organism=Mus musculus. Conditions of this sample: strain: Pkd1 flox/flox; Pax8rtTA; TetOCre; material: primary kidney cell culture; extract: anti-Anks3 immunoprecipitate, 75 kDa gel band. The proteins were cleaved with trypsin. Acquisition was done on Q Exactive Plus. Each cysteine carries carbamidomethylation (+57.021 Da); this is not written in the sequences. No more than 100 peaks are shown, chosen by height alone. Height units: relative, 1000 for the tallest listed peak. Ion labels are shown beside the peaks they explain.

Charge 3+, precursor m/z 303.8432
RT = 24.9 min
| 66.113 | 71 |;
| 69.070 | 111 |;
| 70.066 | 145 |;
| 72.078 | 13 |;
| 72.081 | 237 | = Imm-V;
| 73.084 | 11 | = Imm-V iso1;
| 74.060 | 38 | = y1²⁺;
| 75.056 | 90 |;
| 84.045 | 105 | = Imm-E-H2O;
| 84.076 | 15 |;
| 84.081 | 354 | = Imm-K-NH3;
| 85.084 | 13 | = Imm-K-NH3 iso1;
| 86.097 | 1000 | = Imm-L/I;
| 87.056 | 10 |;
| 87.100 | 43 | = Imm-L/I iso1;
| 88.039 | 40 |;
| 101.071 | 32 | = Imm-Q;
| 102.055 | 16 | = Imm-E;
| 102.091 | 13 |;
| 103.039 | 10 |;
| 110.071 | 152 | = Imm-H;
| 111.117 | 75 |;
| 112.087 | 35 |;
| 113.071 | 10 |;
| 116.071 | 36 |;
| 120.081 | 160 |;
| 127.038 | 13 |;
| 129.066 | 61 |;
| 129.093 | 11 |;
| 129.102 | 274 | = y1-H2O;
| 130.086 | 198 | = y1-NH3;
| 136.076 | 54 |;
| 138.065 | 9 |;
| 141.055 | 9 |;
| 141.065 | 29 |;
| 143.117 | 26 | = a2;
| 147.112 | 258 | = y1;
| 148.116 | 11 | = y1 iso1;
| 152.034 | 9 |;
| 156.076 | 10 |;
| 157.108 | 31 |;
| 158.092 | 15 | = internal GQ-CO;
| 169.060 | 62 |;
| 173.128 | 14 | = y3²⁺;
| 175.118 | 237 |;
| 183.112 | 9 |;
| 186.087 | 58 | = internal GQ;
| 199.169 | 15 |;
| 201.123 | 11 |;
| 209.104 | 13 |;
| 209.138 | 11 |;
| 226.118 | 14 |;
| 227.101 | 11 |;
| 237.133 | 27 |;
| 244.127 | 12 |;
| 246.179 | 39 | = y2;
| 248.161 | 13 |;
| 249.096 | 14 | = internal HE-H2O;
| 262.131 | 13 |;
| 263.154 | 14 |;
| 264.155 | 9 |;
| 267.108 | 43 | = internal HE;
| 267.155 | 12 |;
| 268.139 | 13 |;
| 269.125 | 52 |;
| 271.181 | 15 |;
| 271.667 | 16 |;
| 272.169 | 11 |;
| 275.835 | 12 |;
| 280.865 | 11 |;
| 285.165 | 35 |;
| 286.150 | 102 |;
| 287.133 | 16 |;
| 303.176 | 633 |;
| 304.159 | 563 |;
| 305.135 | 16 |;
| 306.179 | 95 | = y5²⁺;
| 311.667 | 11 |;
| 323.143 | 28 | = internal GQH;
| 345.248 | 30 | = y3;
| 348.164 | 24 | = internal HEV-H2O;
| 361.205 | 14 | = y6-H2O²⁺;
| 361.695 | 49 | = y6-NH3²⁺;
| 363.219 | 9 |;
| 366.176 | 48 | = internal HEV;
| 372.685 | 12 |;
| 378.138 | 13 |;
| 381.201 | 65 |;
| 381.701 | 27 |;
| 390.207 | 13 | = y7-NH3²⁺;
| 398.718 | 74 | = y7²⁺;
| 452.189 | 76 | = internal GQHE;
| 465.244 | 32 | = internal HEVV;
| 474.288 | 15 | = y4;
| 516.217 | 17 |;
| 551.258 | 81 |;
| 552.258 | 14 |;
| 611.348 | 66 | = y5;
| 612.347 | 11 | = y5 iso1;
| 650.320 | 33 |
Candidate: IGQHEVVK
Assignment confidence: almost certain, 99%
Bonds covered: 6 of 7
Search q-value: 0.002
Source protein: Ankyrin repeat and SAM domain-containing protein 3 (Anks3, Q9CZK6)
Protein's organism: Mus musculus
Observed mass: 908.508 Da
Specificity: one end was not made by the enzyme
Residues whose order the peaks leave open: G2-Q3